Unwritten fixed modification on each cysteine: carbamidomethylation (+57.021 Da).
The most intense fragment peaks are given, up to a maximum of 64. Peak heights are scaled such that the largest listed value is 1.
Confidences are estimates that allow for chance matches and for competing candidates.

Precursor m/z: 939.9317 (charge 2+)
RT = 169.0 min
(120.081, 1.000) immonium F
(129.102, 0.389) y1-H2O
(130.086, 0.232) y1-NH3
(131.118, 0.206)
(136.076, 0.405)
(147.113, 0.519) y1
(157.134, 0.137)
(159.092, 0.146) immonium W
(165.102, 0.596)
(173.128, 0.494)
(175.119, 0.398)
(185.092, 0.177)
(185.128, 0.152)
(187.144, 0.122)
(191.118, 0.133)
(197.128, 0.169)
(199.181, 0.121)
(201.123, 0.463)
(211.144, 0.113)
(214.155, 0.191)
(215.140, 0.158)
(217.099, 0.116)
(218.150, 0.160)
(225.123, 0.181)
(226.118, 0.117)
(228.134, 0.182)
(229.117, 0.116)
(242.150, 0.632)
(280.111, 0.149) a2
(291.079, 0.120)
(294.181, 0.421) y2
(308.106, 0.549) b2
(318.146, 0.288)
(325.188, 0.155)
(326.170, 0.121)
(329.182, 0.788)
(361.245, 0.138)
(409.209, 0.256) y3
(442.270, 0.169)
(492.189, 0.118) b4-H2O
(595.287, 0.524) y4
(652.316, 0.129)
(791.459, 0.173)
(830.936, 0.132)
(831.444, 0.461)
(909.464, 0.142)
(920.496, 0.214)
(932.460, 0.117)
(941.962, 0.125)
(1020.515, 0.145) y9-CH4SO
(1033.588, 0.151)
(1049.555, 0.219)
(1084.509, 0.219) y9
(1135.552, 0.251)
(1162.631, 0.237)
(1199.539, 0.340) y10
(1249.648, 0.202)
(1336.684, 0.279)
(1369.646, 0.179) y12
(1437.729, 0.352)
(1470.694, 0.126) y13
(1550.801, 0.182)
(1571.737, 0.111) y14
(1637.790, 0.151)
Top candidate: FCTTGIDGAM[+15.9949]TIWDFK
Confidence: highly likely, 90%
Modifications: oxidation on M10
Theoretical neutral mass: 1877.8328 Da
Backbone bonds with an ion: 9 of 15
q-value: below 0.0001
Organism: Homo sapiens
Observed mass: 1877.849 Da
Likely co-fragmented peptide: LQSSDGEIFEVDVEIAK, 2+, precursor 939.97. Ions: 218.150 y2, 242.150 b2, 329.182 b3, 1049.555 y9, 1162.631 y10, 1637.790 y15

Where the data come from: Species: Homo sapiens. The peptides come from proteins digested with trypsin. For these spectra the fragmentation method was HCD.